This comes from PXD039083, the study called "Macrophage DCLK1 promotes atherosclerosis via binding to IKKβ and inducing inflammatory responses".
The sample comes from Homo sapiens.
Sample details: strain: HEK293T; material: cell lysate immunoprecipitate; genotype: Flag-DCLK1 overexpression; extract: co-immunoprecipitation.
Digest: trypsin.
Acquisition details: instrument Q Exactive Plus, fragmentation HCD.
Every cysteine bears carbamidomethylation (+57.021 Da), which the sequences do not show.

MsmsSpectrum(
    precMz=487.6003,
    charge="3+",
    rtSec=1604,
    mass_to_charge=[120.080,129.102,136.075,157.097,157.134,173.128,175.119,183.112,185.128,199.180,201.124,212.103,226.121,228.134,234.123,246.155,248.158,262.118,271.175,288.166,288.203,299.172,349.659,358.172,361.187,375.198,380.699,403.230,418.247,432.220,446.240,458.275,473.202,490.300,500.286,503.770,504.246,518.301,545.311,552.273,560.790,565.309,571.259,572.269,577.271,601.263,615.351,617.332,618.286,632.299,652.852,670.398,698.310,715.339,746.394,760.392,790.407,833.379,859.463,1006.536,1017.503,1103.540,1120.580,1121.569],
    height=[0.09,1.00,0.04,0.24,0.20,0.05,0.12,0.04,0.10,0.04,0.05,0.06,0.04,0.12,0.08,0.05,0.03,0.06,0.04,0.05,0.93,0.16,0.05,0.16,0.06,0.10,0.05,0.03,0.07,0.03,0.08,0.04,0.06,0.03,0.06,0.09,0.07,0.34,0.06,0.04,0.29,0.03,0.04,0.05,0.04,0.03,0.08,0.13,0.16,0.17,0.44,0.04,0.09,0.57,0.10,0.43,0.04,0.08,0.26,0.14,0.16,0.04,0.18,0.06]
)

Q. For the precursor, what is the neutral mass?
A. Take the m/z, subtract 1.00728, multiply what remains by 3, and you get 1459.779 Da.

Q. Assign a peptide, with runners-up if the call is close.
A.
#1 GVAINFVKNDDIR 0.99

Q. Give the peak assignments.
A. 175.119 = y1, 288.203 = y2, 403.230 = y3, 632.299 = y5, 760.392 = y6, 380.699 = y6^2, 859.463 = y7, 1006.536 = y8, 503.770 = y8^2, 1120.580 = y9, 560.790 = y9^2, 617.332 = y10^2, 652.852 = y11^2, 157.097 = b2, 228.134 = b3, 271.175 = y2-NH3, 1103.540 = y9-NH3, 552.273 = y9-NH3^2, 129.102 = a2, 157.134 = internal-AI-CO, 185.128 = internal-AI, 234.123 = internal-NF-CO, 262.118 = internal-NF, 299.172 = internal-AIN, 358.172 = internal-KND, 361.187 = internal-NFV, 446.240 = internal-AINF, 473.202 = internal-KNDD, 120.080 = imm. F

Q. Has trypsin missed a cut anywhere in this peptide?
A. The missed-cleavage count is 1, with no cut after K8.

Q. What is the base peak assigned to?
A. Identity of m/z 129.102: a2 - the first 2 residues (GV), charge 1+, minus CO.

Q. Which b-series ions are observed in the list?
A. b2 and b3.